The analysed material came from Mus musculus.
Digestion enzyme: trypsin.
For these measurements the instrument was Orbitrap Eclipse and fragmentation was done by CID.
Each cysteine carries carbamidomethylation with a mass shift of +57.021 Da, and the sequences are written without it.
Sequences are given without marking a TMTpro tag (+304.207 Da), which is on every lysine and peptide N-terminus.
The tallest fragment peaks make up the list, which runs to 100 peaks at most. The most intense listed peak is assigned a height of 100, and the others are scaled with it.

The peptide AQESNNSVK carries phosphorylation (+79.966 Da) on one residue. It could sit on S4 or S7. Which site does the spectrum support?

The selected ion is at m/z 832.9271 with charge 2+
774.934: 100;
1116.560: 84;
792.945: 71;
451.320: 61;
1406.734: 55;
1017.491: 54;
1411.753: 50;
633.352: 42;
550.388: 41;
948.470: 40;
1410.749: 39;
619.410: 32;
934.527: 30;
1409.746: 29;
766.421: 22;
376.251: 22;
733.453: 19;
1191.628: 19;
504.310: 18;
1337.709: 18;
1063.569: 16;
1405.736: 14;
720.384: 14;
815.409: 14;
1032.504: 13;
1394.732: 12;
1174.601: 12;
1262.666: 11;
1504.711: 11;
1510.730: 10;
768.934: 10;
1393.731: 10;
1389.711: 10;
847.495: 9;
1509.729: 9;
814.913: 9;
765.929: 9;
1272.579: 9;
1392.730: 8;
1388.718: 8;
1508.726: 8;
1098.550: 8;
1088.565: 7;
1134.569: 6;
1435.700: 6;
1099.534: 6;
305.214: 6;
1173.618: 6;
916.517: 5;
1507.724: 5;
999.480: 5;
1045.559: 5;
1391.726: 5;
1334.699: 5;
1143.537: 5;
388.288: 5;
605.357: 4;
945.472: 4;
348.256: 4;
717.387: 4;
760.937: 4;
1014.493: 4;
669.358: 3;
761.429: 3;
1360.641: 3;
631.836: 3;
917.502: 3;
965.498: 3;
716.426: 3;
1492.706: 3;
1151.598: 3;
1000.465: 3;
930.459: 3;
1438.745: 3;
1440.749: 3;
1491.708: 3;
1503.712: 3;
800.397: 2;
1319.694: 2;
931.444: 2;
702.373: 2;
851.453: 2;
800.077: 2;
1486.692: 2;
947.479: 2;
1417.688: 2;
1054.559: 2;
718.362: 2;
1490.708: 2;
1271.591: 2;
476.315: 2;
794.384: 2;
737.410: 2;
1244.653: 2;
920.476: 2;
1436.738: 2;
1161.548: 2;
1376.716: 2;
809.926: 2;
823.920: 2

Localization to S7 is in line with b4 at 720.384, y5 at 945.472 and b6 at 948.470; localization to S4 is not. Modification site S7, peptide AQESNNS[Phospho]VK.

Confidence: high, 99%
Fragment assignments: {"y1": 451.320, "y2": 550.388, "y3": 717.387, "y5": 945.472, "y6": 1032.504, "y7": 1161.548, "b1": 376.251, "b2": 504.310, "b3": 633.352, "b4": 720.384, "b6": 948.470, "y3-98": 619.410, "y4-98": 733.453, "y5-98": 847.495, "y6-98": 934.527, "y6-18": 1014.493, "y7-98": 1063.569, "y7-18": 1143.537, "y8-98": 1191.628, "y8-18": 1271.591, "y8-17": 1272.579, "b4-18": 702.373, "b6-18": 930.459, "b6-17": 931.444, "b7-98": 1017.491, "b8-98": 1116.560, "a1": 348.256, "a2": 476.315, "a3": 605.357, "a6": 920.476, "precursor-18^2+": 823.920, "intact tag": 305.214}